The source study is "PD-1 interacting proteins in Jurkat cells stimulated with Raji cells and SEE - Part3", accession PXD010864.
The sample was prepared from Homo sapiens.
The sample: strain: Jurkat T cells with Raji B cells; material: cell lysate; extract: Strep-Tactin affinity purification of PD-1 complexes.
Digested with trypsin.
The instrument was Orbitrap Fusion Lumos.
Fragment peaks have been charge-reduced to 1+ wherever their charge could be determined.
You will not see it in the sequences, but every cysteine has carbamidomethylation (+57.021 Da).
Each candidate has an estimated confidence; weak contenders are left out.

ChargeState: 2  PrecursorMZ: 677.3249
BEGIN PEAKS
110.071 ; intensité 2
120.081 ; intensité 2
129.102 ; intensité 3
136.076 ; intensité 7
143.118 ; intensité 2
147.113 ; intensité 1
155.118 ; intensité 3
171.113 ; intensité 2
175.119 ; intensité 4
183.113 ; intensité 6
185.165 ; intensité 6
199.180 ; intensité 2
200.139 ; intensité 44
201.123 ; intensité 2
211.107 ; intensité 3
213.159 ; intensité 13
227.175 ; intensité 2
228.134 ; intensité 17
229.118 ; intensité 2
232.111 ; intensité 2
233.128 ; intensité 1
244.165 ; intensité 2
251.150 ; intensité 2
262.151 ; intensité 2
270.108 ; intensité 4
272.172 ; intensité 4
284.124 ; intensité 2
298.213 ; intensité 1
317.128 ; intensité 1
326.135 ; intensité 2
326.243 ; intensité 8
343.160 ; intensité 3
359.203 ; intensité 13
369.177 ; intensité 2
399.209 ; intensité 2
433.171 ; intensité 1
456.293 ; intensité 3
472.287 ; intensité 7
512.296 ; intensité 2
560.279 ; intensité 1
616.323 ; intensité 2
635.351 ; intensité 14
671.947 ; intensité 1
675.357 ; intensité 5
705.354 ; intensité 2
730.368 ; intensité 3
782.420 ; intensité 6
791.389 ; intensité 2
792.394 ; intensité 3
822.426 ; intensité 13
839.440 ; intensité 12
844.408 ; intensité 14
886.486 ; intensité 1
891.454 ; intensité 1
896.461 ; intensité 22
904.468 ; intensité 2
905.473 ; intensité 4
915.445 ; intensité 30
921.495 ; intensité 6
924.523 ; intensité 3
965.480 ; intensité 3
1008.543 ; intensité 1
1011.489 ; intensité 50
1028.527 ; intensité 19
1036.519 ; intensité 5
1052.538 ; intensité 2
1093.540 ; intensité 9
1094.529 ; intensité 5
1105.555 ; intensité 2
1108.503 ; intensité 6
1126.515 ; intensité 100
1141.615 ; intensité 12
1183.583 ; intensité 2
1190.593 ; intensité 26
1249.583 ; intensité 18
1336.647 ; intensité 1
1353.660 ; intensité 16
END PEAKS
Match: NLDN(+0.98)GGFYISPR - 0.99
Share of listed intensity explained: 53% | Bonds covered: 10 of 11 | Protein match: Tyrosine-protein kinase Lck (LCK, P06239) | Measured neutral mass: 1352.635 Da
Explained peaks:
y10 1126.515
y9 1011.489
a2 200.139
y8 896.461
b2 228.134
y5 635.351
y3 359.203
y7 839.440
Imm-Y 136.076
y4 472.287
y10-H2O 1108.503
int IS-H2O 183.113
y6 782.420
y1 175.119
y2 272.172
b2-NH3 211.107
b3 343.160
b3-NH3 326.135
int IS 201.123
Imm-F 120.081
int LD 229.118